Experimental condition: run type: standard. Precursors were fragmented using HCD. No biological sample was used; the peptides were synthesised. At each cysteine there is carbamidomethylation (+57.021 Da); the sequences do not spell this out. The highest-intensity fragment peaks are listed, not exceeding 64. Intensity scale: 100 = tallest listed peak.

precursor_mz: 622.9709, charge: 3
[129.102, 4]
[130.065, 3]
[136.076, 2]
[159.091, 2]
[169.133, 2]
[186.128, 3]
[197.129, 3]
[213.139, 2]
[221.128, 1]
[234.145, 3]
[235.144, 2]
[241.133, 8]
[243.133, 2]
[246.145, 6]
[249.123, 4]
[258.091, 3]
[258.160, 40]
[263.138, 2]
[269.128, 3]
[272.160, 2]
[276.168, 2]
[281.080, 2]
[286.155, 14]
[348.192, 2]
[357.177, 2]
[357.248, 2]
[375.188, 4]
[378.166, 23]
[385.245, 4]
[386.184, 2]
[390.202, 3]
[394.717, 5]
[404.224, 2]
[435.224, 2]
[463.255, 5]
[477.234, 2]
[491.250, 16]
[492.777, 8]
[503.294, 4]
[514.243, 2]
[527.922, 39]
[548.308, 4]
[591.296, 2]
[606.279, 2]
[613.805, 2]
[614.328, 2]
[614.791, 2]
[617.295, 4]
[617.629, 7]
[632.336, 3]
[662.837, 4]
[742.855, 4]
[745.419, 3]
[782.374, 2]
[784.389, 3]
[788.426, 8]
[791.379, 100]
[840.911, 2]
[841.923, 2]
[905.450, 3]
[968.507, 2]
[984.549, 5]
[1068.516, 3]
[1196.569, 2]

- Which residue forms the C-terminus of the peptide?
  Arginine, symbol R.

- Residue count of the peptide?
  The peptide is 14 residues long.

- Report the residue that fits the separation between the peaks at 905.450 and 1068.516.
  The spacing comes out at 163.066. That corresponds to tyrosine (Y), residue mass 163.063.

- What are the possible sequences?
  WVPCKQYCLEVQTR (0.99)

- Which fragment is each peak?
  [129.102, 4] [unassigned]
[130.065, 3] [unassigned]
[136.076, 2] [imm(Y)]
[159.091, 2] [imm(W)]
[169.133, 2] [VP-CO internal]
[186.128, 3] [unassigned]
[197.129, 3] [VP internal]
[213.139, 2] [unassigned]
[221.128, 1] [unassigned]
[234.145, 3] [unassigned]
[235.144, 2] [unassigned]
[241.133, 8] [unassigned]
[243.133, 2] [LE internal]
[246.145, 6] [unassigned]
[249.123, 4] [unassigned]
[258.091, 3] [PC internal]
[258.160, 40] [a(2)]
[263.138, 2] [unassigned]
[269.128, 3] [unassigned]
[272.160, 2] [unassigned]
[276.168, 2] [y(2)]
[281.080, 2] [unassigned]
[286.155, 14] [b(2)]
[348.192, 2] [unassigned]
[357.177, 2] [EVQ internal]
[357.248, 2] [unassigned]
[375.188, 4] [unassigned]
[378.166, 23] [unassigned]
[385.245, 4] [unassigned]
[386.184, 2] [PCK internal]
[390.202, 3] [unassigned]
[394.717, 5] [unassigned]
[404.224, 2] [y(3)]
[435.224, 2] [unassigned]
[463.255, 5] [unassigned]
[477.234, 2] [unassigned]
[491.250, 16] [unassigned]
[492.777, 8] [unassigned]
[503.294, 4] [y(4)]
[514.243, 2] [PCKQ internal]
[527.922, 39] [y(12)³⁺]
[548.308, 4] [unassigned]
[591.296, 2] [unassigned]
[606.279, 2] [unassigned]
[613.805, 2] [unassigned]
[614.328, 2] [y(5)-H2O]
[614.791, 2] [unassigned]
[617.295, 4] [prec-NH3³⁺]
[617.629, 7] [prec-NH3³⁺ isotope]
[632.336, 3] [y(5)]
[662.837, 4] [y(10)²⁺]
[742.855, 4] [y(11)²⁺]
[745.419, 3] [y(6)]
[782.374, 2] [unassigned]
[784.389, 3] [unassigned]
[788.426, 8] [unassigned]
[791.379, 100] [y(12)²⁺]
[840.911, 2] [y(13)²⁺]
[841.923, 2] [unassigned]
[905.450, 3] [y(7)]
[968.507, 2] [unassigned]
[984.549, 5] [unassigned]
[1068.516, 3] [y(8)]
[1196.569, 2] [y(9)]